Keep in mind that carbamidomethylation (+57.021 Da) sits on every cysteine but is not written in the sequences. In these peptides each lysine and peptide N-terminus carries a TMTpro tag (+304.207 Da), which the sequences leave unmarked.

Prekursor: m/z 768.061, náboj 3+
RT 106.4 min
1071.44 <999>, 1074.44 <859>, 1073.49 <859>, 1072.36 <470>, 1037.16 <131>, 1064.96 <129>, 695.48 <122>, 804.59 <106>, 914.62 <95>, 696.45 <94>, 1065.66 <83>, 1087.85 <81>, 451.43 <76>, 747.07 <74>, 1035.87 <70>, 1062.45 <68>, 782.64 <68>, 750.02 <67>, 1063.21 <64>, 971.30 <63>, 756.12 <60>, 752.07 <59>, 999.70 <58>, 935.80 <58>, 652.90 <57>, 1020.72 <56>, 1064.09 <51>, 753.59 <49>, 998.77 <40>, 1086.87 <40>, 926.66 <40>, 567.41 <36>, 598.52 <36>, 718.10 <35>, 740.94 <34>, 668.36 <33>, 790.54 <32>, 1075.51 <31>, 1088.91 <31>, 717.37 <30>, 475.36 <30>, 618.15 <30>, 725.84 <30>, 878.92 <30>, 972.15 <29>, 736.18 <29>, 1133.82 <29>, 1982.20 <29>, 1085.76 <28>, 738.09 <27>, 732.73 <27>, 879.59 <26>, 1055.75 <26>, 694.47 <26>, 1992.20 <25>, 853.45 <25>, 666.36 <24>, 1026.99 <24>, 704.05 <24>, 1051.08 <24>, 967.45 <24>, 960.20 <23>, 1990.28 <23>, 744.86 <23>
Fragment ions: y1 +K 451.43; y2 +F 598.52; y3 +P 695.48; y4 +S 782.64; y6 +SE(na) 1020.72; y7 +L 1133.82; y7^2 567.41; y8^2 +T 618.15; y9^2 +T 668.36; y13^2 914.62; y14^2 +I 971.30; b2 +GI 475.36; b5 +SCM 853.45; b6 +N 967.45; b12^2 804.59; b14^2 +PF 926.66; b11-H2O^2 752.07; a4 694.47
Candidates, best first:
1. GISCMNTTLSESPFK, carrying a sodium ion in place of a proton (+21.982 Da) at an undetermined site | 40%
Observed mass: 2301.161 Da

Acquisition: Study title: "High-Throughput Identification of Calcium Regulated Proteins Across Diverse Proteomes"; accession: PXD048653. The sample analysed here came from Homo sapiens. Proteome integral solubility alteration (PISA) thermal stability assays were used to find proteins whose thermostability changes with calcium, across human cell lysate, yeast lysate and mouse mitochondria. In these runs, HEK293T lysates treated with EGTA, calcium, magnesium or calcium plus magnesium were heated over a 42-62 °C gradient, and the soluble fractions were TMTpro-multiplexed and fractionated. Sample details: strain: HEK293T; material: cell lysate, soluble fraction after heating; treatment: thermal gradient 42-62 °C (PISA). The protein sample was treated with trypsin for digestion. Fragmentation by CID; spectra measured on Orbitrap Eclipse. Fragment masses are of low resolution, good to about 0.5 m/z.